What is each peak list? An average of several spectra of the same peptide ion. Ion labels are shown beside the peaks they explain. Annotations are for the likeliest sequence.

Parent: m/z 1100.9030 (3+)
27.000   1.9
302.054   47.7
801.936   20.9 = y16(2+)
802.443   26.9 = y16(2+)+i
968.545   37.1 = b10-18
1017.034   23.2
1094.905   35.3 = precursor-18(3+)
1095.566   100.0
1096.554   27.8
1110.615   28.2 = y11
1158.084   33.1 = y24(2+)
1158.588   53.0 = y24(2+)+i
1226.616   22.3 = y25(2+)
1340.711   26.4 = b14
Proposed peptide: SAGVHGLVKHPADATAADVAANHGVSLEGHAGRK [0.60]

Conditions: The material is from Escherichia coli. Fragmentation used: HCD.